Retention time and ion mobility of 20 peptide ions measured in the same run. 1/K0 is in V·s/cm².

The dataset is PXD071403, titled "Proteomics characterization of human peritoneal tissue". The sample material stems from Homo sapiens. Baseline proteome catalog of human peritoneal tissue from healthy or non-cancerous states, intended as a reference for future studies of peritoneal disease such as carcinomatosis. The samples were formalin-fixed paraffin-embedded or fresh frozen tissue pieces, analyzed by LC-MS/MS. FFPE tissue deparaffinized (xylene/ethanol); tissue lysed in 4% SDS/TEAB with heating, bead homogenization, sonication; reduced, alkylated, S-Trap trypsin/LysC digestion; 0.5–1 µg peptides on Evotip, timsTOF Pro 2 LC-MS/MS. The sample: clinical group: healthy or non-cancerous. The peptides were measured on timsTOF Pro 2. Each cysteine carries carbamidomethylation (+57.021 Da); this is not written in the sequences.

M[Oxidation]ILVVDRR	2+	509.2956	10.3	0.832
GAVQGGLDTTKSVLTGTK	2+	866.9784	15.8	1.143
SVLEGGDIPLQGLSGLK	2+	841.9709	33.7	1.071
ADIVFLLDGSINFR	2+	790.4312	42.1	1.035
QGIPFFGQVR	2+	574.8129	41.5	0.843
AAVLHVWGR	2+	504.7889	17.9	0.845
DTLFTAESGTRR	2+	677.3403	12.2	0.974
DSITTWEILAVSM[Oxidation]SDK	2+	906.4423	36.4	1.164
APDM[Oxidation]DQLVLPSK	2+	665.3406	17.2	0.950
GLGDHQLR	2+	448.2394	11.3	0.786
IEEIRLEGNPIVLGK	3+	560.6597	28.4	0.832
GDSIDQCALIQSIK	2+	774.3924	27.7	1.026
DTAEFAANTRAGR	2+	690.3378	7.9	0.964
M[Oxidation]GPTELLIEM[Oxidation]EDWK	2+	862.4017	30.7	1.063
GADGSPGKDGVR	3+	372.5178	3.8	0.694
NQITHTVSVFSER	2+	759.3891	19.9	1.008
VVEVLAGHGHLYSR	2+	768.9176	15.0	1.069
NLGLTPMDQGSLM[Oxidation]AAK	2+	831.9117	24.1	1.047
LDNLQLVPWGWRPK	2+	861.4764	30.3	1.094
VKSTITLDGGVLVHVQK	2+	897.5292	42.2	1.090